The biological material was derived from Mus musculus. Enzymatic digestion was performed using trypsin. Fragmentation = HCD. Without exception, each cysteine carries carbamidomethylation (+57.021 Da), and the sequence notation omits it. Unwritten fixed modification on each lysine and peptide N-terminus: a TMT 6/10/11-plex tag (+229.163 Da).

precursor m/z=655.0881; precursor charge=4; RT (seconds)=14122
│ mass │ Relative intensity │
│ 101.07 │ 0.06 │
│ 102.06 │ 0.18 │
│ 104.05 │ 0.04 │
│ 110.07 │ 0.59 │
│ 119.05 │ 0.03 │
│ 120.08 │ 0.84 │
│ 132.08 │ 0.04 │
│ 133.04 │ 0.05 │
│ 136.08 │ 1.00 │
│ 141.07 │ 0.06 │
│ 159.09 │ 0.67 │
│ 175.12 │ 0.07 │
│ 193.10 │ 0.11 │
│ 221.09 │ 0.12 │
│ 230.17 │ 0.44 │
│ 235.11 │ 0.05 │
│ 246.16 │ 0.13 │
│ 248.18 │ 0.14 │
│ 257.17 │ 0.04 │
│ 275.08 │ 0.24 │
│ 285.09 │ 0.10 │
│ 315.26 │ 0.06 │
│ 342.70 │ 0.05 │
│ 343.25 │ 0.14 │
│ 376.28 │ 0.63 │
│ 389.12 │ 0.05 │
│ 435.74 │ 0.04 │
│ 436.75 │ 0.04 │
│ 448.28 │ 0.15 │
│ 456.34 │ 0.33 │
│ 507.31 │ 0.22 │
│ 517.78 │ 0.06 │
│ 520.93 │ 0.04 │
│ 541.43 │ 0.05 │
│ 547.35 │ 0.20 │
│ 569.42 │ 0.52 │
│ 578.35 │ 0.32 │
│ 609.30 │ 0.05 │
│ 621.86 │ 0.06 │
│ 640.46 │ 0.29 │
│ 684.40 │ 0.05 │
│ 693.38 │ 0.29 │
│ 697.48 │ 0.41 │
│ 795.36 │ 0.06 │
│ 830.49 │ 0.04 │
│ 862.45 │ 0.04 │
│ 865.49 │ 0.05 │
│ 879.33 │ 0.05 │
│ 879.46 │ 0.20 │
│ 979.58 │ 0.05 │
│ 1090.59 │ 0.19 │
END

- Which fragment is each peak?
  136.08 [imm. Y]; 120.08 [imm. F]; 159.09 [imm. W]; 376.28 [y1]; 569.42 [b3]; 230.17 [cleaved tag]; 697.48 [b5]; 456.34 [b2]; 578.35 [y3]; 693.38 [y4]; 640.46 [b4]; 275.08 [int NC]; 507.31 [y2]; 879.46 [y5]; 1090.59 [b8]; 343.25 [b1]; 221.09 [int GY]; 193.10 [int GY-CO]; 315.26 [a1]; 389.12 [int NCN]; 541.43 [a3]; 133.04 [imm. C(cam)]; 104.05 [imm. M]

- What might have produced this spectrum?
  LLLAGYDDFNCNIWDAMK
Match confidence: 0.99

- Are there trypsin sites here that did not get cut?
  No site was missed.

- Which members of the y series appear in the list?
  y1, y2, y3, y4 and y5.